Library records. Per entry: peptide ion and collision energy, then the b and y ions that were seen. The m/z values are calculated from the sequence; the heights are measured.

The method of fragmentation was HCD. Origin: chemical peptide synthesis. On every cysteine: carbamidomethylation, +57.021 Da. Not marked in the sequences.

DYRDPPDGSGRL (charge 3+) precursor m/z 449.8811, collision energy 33
132.10	50	y1
216.63	50	y4++
218.10	30	b3++
275.62	500	b4++
279.10	30	b2
288.20	20	y2
324.14	270	b5++
345.22	230	y3
351.18	130	y7++
372.67	60	b6++
399.71	110	y8++
430.18	10	b7++
432.26	170	y4
435.20	340	b3
489.28	999	y5
535.27	100	y10++
550.23	999	b4
604.30	709	y6
616.80	20	y11++
647.28	440	b5
701.36	220	y7
744.33	20	b6
798.41	30	y8
859.36	20	b7

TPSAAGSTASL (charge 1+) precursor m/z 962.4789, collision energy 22
357.18	40	b4
428.21	350	b5
485.24	220	b6
535.27	80	y6
572.27	320	b7
606.31	290	y7
673.32	390	b8
677.35	140	y8
744.35	999	b9
764.38	220	y9
831.38	639	b10
861.43	80	y10

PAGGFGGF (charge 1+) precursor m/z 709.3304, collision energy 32
166.09	430	y1
169.10	390	b2
223.11	240	y2
226.12	250	b3
280.13	240	y3
283.14	999	b4
430.21	619	b5
487.23	240	b6

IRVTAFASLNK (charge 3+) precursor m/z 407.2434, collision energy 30
131.08	30	y2++
147.11	170	y1
231.14	30	y4++
235.66	30	b4++
261.16	470	y2
266.66	10	y5++
270.19	70	b2
340.19	30	y6++
369.26	30	b3
374.24	180	y3
461.27	609	y4
470.31	190	b4
532.31	569	y5
541.35	999	b5
679.38	110	y6
688.41	380	b6
750.41	10	y7
759.45	50	b7

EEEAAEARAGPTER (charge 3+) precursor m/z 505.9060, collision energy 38
175.12	360	y1
251.63	20	y4++
259.09	90	b2
304.16	30	y2
393.71	60	y7++
405.21	30	y3
429.23	949	y8++
493.75	539	y9++
502.26	100	y4
529.27	979	y10++
559.28	180	y5
564.79	999	y11++
629.31	739	y12++
630.32	330	y6
693.83	90	y13++

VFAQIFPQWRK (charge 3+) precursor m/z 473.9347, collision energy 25
247.14	180	b2
318.18	30	b3
357.71	110	y5++
431.24	70	y6++
446.24	20	b4
487.78	100	y7++
489.29	20	y3
551.81	140	y8++
559.32	30	b5
587.33	999	y9++
617.35	20	y4
660.86	490	y10++
714.40	380	y5
861.47	190	y6
974.56	120	y7

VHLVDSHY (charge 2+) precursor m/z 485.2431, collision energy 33
182.08	669	y1
237.13	999	b2
319.14	789	y2
350.22	300	b3
406.17	340	y3
435.71	689	y7++
449.29	50	b4
521.20	180	y4
564.31	40	b5
620.27	390	y5
651.35	80	b6
733.35	729	y6
870.41	40	y7

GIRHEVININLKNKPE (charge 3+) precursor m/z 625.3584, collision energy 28
148.06	200	y1
245.11	699	y2
297.16	100	b5++
346.70	300	b6++
403.24	300	b7++
421.74	100	y7++
460.26	999	b8++
478.28	100	y8++
487.25	100	y4
516.80	400	b9++
535.30	100	y9++
573.82	400	b10++
593.32	100	b5
615.35	300	y5
630.36	200	b11++
692.38	300	b6
728.43	100	y6
805.47	200	b7
815.48	400	b14++
842.47	300	y7
919.51	200	b8

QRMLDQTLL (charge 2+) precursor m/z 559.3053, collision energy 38
132.10	320	y1
245.19	150	y2
285.17	80	b2
322.66	80	b5++
416.21	40	b3
437.22	40	b7++
529.29	180	b4
644.32	999	b5
772.38	360	b6
873.42	380	b7

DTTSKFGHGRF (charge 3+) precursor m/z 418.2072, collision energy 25
166.09	50	y1
217.08	140	b2
258.64	40	y4++
287.15	10	y5++
322.19	10	y2
360.68	40	y6++
379.21	80	y3
424.73	130	y7++
468.25	320	y8++
516.27	40	y4
518.77	999	y9++
569.29	80	y10++
573.29	120	y5
720.36	170	y6
737.35	30	b7
848.45	20	y7

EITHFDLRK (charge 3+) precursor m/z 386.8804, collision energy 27
147.11	80	y1
208.65	949	y3++
243.13	10	b2
266.17	40	y4++
303.21	100	y2
339.70	180	y5++
344.18	100	b3
408.23	679	y6++
416.30	340	y3
458.75	999	y7++
506.76	80	b8++
515.30	80	y8++
531.32	180	y4
678.39	470	y5
815.45	10	y6

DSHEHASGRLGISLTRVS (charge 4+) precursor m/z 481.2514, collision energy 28
106.05	999	y1
203.07	230	b2
303.62	384	b5++
339.14	154	b6++
449.88	154	b13+++
462.27	461	y4
485.28	77	y14+++
528.29	154	y15+++
573.98	692	y16+++
575.35	154	y5
579.85	154	y11++
602.99	154	y17+++
606.23	154	b5
623.37	768	y12++
630.81	154	b12++
658.89	538	y13++
662.38	154	y6
674.32	154	b13++